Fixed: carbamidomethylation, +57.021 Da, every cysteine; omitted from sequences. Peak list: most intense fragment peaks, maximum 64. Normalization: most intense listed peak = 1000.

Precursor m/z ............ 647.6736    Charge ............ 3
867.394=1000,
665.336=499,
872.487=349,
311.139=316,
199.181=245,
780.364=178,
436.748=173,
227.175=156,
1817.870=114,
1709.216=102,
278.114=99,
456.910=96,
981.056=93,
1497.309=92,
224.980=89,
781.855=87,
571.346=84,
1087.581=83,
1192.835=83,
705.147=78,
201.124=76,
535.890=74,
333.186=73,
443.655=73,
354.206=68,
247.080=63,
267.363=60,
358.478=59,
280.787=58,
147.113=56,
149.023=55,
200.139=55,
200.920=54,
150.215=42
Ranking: {"ILASSLVYNISDGQFASR": "90%"}
Mods: none
Explained intensity: 48%
Backbone bonds with an ion: 5 of 17
Precursor neutral mass: 1939.999 Da
Assigned peaks:
867.394=1000 <y8>,
665.336=499 <y6>,
872.487=349 <?>,
311.139=316 <?>,
199.181=245 <a2>,
780.364=178 <y7>,
436.748=173 <?>,
227.175=156 <b2>,
1817.870=114 <?>,
1709.216=102 <?>,
278.114=99 <internal YN>,
456.910=96 <?>,
981.056=93 <?>,
1497.309=92 <?>,
224.980=89 <?>,
781.855=87 <?>,
571.346=84 <?>,
1087.581=83 <?>,
1192.835=83 <?>,
705.147=78 <?>,
201.124=76 <internal SL>,
535.890=74 <?>,
333.186=73 <y3>,
443.655=73 <?>,
354.206=68 <?>,
247.080=63 <?>,
267.363=60 <?>,
358.478=59 <?>,
280.787=58 <?>,
147.113=56 <?>,
149.023=55 <?>,
200.139=55 <?>,
200.920=54 <?>,
150.215=42 <?>

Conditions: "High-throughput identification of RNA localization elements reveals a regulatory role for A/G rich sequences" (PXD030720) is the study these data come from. Organism of origin: Mus musculus. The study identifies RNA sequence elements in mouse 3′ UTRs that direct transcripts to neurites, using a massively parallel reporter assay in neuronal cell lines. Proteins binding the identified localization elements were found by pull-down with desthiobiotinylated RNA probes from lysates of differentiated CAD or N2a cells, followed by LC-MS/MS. The sample: material: RNA pull-down eluate from differentiated neuronal cell lysate; extract: desthiobiotinylated RNA affinity purification. Protease: trypsin. MS/MS acquired on Q Exactive HF. Peaks come from MaxQuant's processed lists, in which most multiply charged fragments are given as 1+.